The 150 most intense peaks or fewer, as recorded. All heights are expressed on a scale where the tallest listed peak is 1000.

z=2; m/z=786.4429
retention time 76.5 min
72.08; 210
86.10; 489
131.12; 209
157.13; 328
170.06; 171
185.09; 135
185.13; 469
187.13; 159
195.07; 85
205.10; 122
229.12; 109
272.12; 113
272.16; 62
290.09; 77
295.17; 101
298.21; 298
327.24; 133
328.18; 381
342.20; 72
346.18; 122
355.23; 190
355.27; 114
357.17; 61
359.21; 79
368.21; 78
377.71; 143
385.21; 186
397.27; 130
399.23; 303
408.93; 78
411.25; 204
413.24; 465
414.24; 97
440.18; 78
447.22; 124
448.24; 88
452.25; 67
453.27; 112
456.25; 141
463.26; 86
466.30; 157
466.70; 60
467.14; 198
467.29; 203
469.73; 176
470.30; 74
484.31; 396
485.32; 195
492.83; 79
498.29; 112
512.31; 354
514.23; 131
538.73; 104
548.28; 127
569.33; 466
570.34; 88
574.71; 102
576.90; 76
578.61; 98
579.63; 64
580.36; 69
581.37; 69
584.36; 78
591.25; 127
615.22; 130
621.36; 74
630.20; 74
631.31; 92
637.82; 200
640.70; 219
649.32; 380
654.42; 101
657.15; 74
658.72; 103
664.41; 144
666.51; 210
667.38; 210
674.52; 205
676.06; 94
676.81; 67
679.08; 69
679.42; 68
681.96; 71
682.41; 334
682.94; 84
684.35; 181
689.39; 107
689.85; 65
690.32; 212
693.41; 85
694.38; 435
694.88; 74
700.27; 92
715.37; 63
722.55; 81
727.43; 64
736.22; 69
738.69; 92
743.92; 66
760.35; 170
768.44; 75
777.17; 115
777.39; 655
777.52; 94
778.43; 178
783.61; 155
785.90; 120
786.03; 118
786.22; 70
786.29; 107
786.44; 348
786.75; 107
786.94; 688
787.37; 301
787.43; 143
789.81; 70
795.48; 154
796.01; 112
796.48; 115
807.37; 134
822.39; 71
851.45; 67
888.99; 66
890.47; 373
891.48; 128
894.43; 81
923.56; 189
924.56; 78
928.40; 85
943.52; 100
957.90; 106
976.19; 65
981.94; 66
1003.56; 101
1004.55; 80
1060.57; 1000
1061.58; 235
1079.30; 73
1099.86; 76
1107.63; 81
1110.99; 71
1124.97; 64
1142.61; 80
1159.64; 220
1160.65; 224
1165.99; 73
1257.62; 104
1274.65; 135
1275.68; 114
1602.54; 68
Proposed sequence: ALLDVGLIQTTTGNR (prob. 99%)
Modified residues: none
Calculated monoisotopic mass: 1570.8679 Da
Matched intensity: 45%
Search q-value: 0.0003
Neutral mass: 1570.871 Da
Residues whose order the peaks leave open: A1-L2, G13-R15
Explained peaks: 1060.57 is y10, 777.39 is y7, 86.10 is L/I immonium, 185.13 is b2, 569.33 is b6, 413.24 is b4, 694.38 is y13²⁺, 484.31 is a5, 328.18 is int(LDV), 649.32 is y6, 890.47 is y8, 512.31 is b5, 786.44 is precursor²⁺, 682.41 is b7, 157.13 is a2, 298.21 is b3, 1160.65 is y11 13C, 1159.64 is y11, 72.08 is V immonium, 485.32 is a5 13C, 355.23 is int(LIQ), 923.56 is b9, 760.35 is y7-NH3, 795.48 is b8, 664.41 is b7-H2O, 1274.65 is y12, 548.28 is y5, 447.22 is y4, 346.18 is y3, 796.48 is b8 13C, 272.12 is int(DVG), 229.12 is int(LD), 1257.62 is y12-NH3, 1003.56 is y9, 654.42 is a7, 631.31 is y6-H2O, 570.34 is b6 13C, 1107.63 is b11-H2O, 1142.61 is y11-NH3, 924.56 is b9 13C, 694.88 is y13²⁺ 13C, 342.20 is int(LLD)

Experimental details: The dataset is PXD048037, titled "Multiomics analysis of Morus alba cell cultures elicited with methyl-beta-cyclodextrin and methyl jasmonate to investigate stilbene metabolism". The sample analysed here came from Morus alba. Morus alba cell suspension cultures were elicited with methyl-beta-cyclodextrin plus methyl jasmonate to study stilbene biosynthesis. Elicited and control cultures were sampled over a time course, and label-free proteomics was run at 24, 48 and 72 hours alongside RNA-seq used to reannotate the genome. Recorded for this sample: material: suspension culture cells; extract: total protein, phenol extraction, tryptic digest. Digested with trypsin. The peptide ions were fragmented by CID; the mass spectrometer was 6550 iFunnel Q-TOF LC/MS.